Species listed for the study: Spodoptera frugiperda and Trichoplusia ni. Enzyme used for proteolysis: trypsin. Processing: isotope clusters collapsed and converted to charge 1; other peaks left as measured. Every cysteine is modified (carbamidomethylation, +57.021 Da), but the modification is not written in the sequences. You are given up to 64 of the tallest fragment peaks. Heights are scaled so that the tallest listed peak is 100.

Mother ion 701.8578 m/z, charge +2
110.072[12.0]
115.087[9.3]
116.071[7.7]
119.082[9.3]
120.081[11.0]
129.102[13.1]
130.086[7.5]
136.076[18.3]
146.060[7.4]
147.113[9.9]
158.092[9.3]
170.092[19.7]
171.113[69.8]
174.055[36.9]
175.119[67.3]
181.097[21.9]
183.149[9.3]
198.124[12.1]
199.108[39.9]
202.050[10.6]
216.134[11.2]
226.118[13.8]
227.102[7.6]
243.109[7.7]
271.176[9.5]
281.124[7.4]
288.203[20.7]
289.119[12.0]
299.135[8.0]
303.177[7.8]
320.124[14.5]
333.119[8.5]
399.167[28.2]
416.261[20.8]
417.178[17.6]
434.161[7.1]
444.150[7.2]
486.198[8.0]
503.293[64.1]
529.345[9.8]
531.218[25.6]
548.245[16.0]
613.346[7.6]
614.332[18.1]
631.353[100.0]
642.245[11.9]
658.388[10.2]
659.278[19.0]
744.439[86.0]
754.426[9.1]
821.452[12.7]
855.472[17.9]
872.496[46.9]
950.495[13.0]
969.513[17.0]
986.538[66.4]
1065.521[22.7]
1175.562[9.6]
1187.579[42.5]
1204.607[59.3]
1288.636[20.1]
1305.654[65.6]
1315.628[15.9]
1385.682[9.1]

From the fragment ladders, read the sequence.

The 2+ precursor ion, m/z 701.8578, has neutral mass 1401.701 Da.

We read the y series from the C-terminus, starting from water plus a proton (19.018):
y1 175.119: +156.101 = R
y2 288.203: +113.084 = L/I
y3 416.261: +128.058 = Q
y4 503.293: +87.032 = S
y5 631.353: +128.060 = Q
y6 744.439: +113.086 = L/I
y7 872.496: +128.057 = Q
y8 986.538: +114.042 = N
y? 1204.607: +218.069 = a gap consistent with A + M(+15.99), or M + S
y? 1305.654: +101.047 = T
From the final y ion to the full peptide (MH+): 97.05 = P

Start at 1.007 (a proton) and follow the b series from the N-terminus:
b2 199.108: +198.101 = a gap consistent with P + T
b? 417.178: +218.070 = a gap consistent with A + M(+15.99), or M + S
b? 531.218: +114.040 = N
b? 659.278: +128.060 = Q

What the steps support is PT[218.070 Da]NQLQSQLR; they leave the rest open. Leu and Ile weigh the same, so both are written L.

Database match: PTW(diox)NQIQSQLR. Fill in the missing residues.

W(diox) weighs 218.069, for the gap of 218.070.
The whole peptide comes to 1401.700 Da, against 1401.701 measured.

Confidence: 0.90
Assignments:
- y1, 175.119
- y2, 288.203
- y3, 416.261
- y4, 503.293
- y5, 631.353
- y6, 744.439
- y7, 872.496
- y8, 986.538
- y9, 1204.607
- y10, 1305.654
- b2, 199.108
- b3, 417.178
- b4, 531.218
- b5, 659.278
- y1-NH3, 158.092
- y2-NH3, 271.176
- y5-H2O, 613.346
- y7-NH3, 855.472
- y8-NH3, 969.513
- y9-NH3, 1187.579
- y10-NH3, 1288.636
- b2-H2O, 181.097
- b3-H2O, 399.167
- b5-NH3, 642.245
- a2, 171.113
- int. NQ, 243.109
- int. TW(diox), 320.124
- int. W(diox)N, 333.119